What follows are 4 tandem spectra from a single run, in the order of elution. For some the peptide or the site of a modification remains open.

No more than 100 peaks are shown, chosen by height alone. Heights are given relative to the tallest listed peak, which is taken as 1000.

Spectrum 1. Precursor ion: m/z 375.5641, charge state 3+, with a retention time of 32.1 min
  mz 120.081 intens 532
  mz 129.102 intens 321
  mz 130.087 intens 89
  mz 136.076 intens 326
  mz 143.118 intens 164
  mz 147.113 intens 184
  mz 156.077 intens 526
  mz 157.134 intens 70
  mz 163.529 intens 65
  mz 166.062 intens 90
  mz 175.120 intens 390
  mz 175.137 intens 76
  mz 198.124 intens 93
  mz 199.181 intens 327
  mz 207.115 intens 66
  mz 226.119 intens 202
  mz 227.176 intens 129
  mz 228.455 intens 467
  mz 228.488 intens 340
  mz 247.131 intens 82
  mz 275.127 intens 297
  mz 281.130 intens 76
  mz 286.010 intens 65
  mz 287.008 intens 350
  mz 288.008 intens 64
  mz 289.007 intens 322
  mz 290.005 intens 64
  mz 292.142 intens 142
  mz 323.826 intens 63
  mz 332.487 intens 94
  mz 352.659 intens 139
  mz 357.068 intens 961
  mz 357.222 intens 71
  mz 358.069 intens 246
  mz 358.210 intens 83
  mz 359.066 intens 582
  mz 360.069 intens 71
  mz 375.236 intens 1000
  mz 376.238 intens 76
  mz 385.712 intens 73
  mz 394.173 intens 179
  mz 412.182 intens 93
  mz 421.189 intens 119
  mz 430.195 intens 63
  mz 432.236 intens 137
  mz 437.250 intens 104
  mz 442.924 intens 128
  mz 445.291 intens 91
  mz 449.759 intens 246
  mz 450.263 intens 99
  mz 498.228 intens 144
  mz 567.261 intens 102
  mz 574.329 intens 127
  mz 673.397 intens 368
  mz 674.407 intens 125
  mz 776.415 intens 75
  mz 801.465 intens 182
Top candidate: LLPQVEAARK 95%
Intensity explained: 19%
Backbone bonds with an ion: 6 of 9
Order not shown by the fragments: A7-R9
Annotation: 129.102 y1-H2O, 130.087 y1-NH3, 147.113 y1, 199.181 a2, 227.176 b2, 357.222 y3-NH3, 445.291 y4, 449.759 y8++, 450.263 y8++ M+1, 574.329 y5, 673.397 y6, 801.465 y7

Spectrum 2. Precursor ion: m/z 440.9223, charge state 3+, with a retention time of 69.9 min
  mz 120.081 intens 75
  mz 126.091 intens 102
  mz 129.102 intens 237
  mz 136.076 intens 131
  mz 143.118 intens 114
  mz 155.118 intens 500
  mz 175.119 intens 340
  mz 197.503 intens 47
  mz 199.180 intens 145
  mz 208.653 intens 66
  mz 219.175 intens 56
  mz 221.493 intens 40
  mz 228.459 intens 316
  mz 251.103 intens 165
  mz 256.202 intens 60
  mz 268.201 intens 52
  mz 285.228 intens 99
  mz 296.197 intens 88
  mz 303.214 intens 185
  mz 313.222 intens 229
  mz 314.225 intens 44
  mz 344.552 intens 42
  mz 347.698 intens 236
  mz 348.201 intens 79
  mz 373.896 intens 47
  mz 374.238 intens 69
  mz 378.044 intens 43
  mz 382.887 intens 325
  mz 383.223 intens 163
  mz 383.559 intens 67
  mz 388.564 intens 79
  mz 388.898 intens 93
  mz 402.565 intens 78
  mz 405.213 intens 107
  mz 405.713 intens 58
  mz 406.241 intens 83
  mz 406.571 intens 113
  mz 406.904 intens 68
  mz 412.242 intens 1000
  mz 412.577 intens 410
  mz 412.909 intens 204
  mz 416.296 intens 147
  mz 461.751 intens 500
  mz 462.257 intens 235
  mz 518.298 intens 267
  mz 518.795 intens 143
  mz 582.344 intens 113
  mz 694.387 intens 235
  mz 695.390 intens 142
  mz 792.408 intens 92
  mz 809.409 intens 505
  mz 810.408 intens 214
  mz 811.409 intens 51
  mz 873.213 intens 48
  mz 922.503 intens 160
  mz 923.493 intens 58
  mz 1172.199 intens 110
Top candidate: no confident match

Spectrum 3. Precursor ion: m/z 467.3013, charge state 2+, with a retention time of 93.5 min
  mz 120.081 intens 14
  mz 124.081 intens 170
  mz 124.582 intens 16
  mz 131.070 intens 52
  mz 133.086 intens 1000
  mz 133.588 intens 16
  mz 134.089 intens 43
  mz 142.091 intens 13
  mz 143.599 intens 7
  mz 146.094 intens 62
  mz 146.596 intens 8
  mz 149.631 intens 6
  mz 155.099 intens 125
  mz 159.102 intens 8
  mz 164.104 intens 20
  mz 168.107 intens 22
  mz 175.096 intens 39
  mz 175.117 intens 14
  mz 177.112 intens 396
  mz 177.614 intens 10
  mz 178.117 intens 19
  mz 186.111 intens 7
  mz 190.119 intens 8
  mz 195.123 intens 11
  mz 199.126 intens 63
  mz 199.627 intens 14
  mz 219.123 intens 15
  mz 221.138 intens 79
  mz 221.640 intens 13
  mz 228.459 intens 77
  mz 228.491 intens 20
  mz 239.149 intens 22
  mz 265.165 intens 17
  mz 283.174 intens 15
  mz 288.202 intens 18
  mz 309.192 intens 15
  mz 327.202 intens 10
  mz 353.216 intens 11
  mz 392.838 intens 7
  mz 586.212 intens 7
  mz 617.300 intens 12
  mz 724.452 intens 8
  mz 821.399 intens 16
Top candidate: none found

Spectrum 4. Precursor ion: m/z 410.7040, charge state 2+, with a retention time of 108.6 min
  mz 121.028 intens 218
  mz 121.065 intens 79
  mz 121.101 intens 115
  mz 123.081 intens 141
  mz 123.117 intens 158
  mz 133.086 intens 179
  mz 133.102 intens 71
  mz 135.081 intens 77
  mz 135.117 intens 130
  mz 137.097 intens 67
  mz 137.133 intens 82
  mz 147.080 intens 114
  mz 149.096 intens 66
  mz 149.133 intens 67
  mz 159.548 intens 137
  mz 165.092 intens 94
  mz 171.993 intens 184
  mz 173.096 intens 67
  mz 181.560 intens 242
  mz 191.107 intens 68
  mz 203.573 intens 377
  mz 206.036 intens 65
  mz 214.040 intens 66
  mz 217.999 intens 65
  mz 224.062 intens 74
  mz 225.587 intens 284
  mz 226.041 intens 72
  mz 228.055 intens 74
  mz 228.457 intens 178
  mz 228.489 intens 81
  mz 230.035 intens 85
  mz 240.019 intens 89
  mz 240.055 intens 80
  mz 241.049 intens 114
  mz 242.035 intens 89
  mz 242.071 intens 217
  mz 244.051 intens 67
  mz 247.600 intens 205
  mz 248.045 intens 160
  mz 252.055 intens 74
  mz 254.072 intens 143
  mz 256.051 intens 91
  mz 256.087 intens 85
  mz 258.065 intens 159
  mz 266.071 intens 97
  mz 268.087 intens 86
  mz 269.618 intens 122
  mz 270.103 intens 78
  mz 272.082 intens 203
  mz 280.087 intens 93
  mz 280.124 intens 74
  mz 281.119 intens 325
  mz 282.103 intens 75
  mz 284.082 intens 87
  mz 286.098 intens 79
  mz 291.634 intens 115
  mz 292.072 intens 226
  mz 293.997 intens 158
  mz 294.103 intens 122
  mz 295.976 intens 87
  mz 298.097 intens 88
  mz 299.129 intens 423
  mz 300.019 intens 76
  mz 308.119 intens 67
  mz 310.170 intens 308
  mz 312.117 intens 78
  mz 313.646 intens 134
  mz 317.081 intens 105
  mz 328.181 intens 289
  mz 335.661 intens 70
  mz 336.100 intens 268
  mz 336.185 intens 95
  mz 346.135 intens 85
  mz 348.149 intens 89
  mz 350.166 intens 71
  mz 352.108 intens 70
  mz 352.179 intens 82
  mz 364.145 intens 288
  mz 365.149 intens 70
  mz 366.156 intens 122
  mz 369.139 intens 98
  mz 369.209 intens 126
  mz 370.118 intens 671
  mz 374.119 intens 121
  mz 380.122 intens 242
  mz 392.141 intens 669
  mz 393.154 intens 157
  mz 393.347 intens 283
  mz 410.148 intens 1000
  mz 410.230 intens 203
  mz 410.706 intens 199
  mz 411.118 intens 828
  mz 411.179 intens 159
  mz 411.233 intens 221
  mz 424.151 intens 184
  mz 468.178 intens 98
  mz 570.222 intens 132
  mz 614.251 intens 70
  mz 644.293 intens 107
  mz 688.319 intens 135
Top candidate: no reliable match

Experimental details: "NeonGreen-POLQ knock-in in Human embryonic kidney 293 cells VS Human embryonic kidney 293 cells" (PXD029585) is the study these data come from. The sample material stems from Homo sapiens. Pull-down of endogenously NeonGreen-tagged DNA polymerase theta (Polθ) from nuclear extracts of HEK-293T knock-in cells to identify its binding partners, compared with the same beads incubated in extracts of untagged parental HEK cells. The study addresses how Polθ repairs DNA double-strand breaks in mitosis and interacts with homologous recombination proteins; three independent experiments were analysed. The sample: strain: HEK-293T; material: nuclear extract; extract: mNeonGreen-Trap immunoprecipitation. Proteolytic enzyme: trypsin. Acquisition: HCD on Orbitrap Exploris 480.